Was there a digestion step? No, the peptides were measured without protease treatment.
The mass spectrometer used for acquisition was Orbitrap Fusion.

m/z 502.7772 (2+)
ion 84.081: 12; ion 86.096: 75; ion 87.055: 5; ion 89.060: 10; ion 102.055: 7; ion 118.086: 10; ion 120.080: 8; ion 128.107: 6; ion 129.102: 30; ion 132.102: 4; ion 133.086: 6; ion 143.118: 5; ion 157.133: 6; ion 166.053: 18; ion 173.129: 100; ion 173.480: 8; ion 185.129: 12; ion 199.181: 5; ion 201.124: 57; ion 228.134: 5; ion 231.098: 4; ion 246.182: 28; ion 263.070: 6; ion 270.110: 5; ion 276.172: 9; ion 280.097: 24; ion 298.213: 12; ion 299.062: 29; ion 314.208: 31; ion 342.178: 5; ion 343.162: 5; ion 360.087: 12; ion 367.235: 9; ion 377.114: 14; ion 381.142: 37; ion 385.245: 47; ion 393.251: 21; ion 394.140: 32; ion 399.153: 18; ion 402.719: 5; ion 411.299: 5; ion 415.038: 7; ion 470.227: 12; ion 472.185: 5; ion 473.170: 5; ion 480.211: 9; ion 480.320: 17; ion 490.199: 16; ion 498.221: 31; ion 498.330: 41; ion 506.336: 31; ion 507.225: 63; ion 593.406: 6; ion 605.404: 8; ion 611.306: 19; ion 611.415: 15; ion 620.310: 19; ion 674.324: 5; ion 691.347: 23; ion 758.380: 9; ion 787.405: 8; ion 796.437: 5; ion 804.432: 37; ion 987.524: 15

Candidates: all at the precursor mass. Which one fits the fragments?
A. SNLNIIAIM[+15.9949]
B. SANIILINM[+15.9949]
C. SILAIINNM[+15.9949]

Candidate C. The b and y ions that match come to 1 for A, 2 for B and 12 for C.

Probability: 0.99
Assignments: immonium L/I = 86.096, immonium N = 87.055, y1-CH4SO = 102.055, int. LA-CO = 157.133, y1 = 166.053, a2 = 173.129, int. LA = 185.129, b2 = 201.124, int. IN = 228.134, y2-NH3 = 263.070, y2 = 280.097, int. ILA = 298.213, b3 = 314.208, int. INN = 342.178, b4-H2O = 367.235, y3-NH3 = 377.114, b4 = 385.245, y3 = 394.140, int. ILAI = 411.299, b5-H2O = 480.320, y4-NH3 = 490.199, b5 = 498.330, y4 = 507.225, b6-H2O = 593.406, b6 = 611.415, y5 = 620.310, y6-NH3 = 674.324, y6 = 691.347, y7-NH3 = 787.405, y7 = 804.432